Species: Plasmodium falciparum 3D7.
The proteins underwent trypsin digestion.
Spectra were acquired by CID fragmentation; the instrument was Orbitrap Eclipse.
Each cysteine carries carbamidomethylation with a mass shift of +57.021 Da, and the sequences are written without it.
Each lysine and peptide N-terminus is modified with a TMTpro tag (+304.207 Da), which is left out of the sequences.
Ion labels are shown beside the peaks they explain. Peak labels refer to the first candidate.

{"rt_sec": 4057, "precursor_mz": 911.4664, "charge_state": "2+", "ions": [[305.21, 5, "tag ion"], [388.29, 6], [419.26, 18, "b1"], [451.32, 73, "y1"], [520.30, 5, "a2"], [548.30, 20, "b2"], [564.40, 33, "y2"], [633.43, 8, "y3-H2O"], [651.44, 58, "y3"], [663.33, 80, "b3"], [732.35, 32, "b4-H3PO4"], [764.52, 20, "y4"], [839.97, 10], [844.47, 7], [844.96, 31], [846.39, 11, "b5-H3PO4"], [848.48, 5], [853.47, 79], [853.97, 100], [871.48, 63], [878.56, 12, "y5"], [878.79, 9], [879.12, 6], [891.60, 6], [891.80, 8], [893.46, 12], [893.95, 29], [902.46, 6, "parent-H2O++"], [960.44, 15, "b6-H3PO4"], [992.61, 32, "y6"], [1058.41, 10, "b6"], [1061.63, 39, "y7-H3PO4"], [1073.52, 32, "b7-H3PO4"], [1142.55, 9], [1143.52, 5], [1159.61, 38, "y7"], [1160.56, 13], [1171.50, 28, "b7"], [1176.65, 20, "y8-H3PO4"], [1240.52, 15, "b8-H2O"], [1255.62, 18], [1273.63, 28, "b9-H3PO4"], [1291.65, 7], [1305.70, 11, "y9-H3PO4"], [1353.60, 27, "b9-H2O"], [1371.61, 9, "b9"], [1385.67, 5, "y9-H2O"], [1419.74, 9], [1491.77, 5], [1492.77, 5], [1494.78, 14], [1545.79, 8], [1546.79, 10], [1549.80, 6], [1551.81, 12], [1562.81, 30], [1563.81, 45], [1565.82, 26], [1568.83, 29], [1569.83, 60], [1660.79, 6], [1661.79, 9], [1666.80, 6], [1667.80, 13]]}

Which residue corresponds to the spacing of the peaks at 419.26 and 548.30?
The gap comes to 129.04. The residue that fits is glutamate (E), residue mass 129.04.

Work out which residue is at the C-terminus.
K = lysine.

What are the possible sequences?
NEDS[Phospho]NNLSLK (confident, 99%)

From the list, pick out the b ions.
b1, b2, b3, b6, b7 and b9.

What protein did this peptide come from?
Sox C-terminal domain-containing protein (PF3D7_1138000, Q8IHY4), residues 2649 to 2658.